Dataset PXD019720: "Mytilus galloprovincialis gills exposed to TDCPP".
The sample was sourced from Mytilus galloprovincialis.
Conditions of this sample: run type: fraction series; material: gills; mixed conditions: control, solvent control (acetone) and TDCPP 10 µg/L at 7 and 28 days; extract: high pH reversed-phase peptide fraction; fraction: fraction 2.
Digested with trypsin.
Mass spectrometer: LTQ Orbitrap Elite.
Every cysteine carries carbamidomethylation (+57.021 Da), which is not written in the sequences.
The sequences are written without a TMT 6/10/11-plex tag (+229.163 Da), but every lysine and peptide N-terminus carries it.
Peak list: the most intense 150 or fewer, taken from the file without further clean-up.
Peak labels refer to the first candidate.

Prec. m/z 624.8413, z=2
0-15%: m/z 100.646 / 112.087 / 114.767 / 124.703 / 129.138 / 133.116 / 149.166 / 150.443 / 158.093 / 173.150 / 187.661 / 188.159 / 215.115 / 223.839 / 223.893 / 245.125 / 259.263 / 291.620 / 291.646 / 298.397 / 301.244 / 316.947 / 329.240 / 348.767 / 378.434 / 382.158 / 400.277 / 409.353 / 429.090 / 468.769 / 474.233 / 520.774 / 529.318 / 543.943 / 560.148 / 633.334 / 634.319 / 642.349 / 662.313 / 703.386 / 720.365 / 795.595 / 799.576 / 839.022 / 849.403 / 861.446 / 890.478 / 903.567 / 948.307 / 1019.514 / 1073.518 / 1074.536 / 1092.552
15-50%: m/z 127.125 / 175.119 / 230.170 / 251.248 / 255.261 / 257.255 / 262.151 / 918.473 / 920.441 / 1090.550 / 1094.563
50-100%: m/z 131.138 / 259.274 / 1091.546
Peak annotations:
immonium R-17	112.087
reporter ion	127.125
reporter ion	129.138
reporter ion	131.138
y1-17	158.093
y1	175.119
y2-17	215.115
tag ion	230.170
a1	301.244
b1	329.240
b2	400.277
b3	529.318
y7	633.334
b5	703.386
y8	720.365
y9	849.403
b7	861.446
a8	890.478
b8	918.473
y10	920.441
Leading candidate: VAQ(deam)SSTGGVGR
Confidence in the match: secure
PTMs: deamidation on Q3
Matched intensity: 37%
Cleavages seen: 8 of 10
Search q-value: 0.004
Protein: Tubulin polymerization-promoting protein family member 3 (MGAL_10B070910, A0A8B6EIH5)
Location: 120-130
Protein's organism: Mytilus galloprovincialis
Residues the ladder does not order: T6-G7, V9-G10